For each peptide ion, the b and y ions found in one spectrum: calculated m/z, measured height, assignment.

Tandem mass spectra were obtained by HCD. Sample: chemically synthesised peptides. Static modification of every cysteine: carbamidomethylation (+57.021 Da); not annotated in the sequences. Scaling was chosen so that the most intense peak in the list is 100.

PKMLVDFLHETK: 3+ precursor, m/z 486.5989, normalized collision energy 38
[147.113, 100] "y1"
[226.155, 41] "b2"
[248.160, 23] "y2"
[257.635, 9] "y4^2+"
[357.195, 20] "b3"
[377.203, 20] "y3"
[387.711, 9] "y6^2+"
[514.262, 54] "y4"
[551.301, 8] "y9^2+"
[627.346, 13] "y5"
[684.375, 10] "b6"
[774.414, 14] "y6"
[889.441, 28] "y7"
[988.510, 23] "y8"

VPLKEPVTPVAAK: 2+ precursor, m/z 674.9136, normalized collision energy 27
[147.113, 8] "y1"
[197.128, 25] "b2"
[218.150, 11] "y2"
[289.187, 11] "y3"
[310.213, 16] "b3"
[343.216, 4] "y7^2+"
[391.742, 3] "y8^2+"
[438.307, 27] "b4"
[481.289, 2] "b9^2+"
[485.308, 19] "y5"
[520.311, 17] "y10^2+"
[530.824, 4] "b10^2+"
[566.342, 8] "b11^2+"
[567.350, 42] "b5"
[576.853, 9] "y11^2+"
[586.356, 7] "y6"
[601.861, 6] "b12^2+"
[625.379, 85] "y12^2+"
[664.403, 2] "b6"
[685.424, 3] "y7"
[763.471, 3] "b7"
[782.477, 100] "y8"
[864.519, 8] "b8"
[911.520, 54] "y9"
[961.572, 2] "b9"
[1039.615, 20] "y10"
[1060.640, 6] "b10"
[1131.677, 6] "b11"
[1152.699, 16] "y11"
[1202.714, 6] "b12"
[1249.751, 2] "y12"

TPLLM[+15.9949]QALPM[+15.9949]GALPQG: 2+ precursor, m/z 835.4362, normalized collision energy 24
[204.098, 3] "y2"
[301.151, 100] "y3"
[414.235, 8] "y4"
[572.311, 1] "b5"
[700.370, 2] "b6"
[771.407, 6] "b7"
[786.381, 14] "y8"
[884.491, 30] "b8"
[899.466, 1] "y9"
[1128.579, 1] "b10"
[1185.601, 1] "b11"
[1256.638, 10] "b12"
[1369.722, 43] "b13"